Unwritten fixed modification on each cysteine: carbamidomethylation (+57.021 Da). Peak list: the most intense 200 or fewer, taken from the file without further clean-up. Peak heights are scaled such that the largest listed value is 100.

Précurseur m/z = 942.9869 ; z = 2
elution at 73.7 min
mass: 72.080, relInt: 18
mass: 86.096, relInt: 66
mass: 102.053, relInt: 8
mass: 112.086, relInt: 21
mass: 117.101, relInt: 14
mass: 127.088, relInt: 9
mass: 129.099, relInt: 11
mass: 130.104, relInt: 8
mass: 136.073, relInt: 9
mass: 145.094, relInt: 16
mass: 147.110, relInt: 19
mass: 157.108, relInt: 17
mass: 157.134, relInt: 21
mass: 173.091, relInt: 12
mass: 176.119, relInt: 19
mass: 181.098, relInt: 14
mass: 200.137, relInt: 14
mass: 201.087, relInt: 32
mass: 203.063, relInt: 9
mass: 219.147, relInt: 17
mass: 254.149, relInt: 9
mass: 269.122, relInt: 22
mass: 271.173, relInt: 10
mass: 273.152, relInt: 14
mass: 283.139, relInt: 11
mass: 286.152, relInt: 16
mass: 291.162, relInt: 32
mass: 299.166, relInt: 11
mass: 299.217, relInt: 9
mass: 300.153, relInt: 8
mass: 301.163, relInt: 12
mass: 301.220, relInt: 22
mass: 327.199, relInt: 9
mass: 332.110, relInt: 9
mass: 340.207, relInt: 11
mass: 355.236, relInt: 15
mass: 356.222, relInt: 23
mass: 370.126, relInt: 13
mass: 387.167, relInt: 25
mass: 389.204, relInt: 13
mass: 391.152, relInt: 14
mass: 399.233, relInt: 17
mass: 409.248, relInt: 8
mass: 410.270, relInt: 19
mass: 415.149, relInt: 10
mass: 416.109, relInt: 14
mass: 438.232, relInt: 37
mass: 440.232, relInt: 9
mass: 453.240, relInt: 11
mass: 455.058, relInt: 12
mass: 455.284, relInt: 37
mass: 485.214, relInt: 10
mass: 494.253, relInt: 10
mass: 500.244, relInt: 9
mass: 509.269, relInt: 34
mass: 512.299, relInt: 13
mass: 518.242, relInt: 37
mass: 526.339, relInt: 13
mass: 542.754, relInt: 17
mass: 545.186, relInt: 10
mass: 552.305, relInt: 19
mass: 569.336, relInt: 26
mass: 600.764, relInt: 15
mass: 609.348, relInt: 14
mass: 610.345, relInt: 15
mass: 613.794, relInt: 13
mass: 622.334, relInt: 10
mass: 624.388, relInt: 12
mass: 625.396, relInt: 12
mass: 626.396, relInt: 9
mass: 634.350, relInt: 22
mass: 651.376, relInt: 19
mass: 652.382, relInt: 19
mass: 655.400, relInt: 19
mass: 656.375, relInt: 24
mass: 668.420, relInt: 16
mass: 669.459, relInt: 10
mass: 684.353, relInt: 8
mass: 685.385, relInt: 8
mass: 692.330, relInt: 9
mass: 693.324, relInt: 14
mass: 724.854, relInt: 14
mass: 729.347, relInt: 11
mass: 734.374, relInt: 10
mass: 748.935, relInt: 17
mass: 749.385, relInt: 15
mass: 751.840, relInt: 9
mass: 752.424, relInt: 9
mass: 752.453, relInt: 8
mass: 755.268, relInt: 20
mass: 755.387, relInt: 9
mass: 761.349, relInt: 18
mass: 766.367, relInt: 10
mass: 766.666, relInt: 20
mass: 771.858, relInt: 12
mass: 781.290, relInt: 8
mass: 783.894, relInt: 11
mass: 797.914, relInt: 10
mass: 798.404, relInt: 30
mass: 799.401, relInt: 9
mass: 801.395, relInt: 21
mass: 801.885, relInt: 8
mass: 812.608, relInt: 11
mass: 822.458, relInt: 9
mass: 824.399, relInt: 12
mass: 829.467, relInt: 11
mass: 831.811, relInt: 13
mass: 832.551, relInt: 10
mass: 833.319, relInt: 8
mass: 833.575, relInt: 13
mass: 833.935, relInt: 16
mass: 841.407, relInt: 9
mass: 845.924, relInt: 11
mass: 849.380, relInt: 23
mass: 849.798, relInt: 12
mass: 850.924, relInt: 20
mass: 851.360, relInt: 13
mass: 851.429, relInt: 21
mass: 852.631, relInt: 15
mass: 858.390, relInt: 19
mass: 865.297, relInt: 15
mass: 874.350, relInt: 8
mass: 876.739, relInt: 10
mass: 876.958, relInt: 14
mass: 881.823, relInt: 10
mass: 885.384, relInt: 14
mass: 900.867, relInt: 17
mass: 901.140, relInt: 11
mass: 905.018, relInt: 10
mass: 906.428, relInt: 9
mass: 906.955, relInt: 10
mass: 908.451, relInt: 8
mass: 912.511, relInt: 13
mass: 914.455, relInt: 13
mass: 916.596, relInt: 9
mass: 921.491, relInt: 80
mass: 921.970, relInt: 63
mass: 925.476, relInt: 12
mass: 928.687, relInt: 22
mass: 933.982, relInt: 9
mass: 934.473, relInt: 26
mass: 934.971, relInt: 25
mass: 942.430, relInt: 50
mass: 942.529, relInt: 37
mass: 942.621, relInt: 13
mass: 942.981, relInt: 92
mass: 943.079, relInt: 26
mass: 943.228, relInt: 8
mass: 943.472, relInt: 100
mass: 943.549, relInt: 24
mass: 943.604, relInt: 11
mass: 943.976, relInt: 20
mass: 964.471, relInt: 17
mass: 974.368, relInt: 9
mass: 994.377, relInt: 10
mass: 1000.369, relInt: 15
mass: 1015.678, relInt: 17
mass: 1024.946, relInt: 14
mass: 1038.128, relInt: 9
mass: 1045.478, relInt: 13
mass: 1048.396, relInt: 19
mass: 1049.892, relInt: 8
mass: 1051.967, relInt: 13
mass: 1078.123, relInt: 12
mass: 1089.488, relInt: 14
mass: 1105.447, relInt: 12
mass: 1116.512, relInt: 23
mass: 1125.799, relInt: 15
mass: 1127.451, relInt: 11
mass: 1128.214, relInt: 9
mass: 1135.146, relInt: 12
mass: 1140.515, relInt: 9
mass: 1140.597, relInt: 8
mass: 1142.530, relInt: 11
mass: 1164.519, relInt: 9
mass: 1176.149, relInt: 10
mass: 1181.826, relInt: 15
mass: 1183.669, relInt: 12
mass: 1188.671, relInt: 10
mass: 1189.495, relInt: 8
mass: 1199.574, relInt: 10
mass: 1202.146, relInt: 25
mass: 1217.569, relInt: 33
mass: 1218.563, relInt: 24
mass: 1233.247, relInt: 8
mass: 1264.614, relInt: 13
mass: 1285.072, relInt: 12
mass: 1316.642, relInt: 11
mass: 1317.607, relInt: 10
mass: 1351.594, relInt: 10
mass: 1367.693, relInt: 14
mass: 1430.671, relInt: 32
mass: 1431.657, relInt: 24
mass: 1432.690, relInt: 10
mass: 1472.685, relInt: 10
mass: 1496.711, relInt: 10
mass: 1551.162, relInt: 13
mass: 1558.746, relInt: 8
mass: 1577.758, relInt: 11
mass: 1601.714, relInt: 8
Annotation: none
Sequences that fit: unidentified
Neutral mass: 1883.959 Da

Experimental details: The biological source of the sample is Haloferax mediterranei ATCC 33500. Sample conditions: strain: R-4 (ATCC 33500); material: membrane fraction (detergent micelles); genotype: wild type; treatment: anaerobic with 50 mM nitrate (denitrifying); time: 6 days anaerobic incubation; medium: 20% salt water with 0.5% yeast extract; extract: Triton X-100 solubilised membrane proteins; method: reversed-phase peptide LC, positive ESI QTOF, Auto MS/MS. Proteins were digested with trypsin. Fragmented using CID.